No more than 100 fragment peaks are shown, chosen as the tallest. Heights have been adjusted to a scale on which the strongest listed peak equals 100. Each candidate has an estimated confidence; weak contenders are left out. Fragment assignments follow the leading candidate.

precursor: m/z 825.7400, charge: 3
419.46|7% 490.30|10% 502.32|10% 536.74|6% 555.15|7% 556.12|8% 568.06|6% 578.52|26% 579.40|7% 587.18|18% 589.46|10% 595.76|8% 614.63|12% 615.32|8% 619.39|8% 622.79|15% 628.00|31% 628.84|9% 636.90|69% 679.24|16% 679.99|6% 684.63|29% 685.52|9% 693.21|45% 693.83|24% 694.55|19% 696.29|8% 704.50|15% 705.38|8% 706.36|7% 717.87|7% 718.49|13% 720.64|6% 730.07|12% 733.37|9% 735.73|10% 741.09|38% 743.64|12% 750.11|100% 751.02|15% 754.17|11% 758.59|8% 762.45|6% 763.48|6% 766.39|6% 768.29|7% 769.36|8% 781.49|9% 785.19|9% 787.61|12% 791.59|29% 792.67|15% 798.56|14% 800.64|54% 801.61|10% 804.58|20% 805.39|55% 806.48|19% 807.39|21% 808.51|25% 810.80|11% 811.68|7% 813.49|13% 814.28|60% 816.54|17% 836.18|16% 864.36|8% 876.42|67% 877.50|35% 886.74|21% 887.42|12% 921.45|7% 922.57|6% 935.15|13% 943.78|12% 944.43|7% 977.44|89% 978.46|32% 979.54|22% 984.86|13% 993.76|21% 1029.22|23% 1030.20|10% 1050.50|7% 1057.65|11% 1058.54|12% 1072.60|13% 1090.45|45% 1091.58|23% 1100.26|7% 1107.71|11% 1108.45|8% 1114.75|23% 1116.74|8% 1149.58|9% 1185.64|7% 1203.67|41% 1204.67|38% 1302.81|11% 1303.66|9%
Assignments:
y(5): 490.30
y(8): 805.39
y(9): 876.42
y(10): 977.44
y(11): 1090.45
y(12): 1203.67
y(13): 1302.81
y(21)++: 1116.74
b(10)++: 587.18
b(11)++: 636.90
b(12)++: 693.21
b(13)++: 750.11
b(14)++: 800.64
b(15)++: 836.18
b(17)++: 944.43
b(18)++: 993.76
b(19)++: 1029.22
b(20)++: 1057.65
b(21)++: 1114.75
y(12)-H2O: 1185.64
b(11)-H2O++: 628.00
y(8) iso1: 806.48
y(9) iso1: 877.50
y(10) iso1: 978.46
y(11) iso1: 1091.58
y(12) iso1: 1204.67
y(13) iso1: 1303.66
Best candidate: DKQM[Oxidation]TEADHTVIITATDVAGNTK
Conf.: 99%
Chemical formula: C102H171N29O40S; Calculated monoisotopic mass: 2474.1959 Da; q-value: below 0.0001; Residues whose order the peaks leave open: D1-K2, Q3-T10, T16-D17, T22-K23

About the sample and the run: Organisms in this study: Bathymodiolus thermophilus and Bathymodiolus azoricus. Recorded for this sample: material: gill tissue. Enzyme: trypsin. Expect fragment mass errors of up to 0.5 m/z.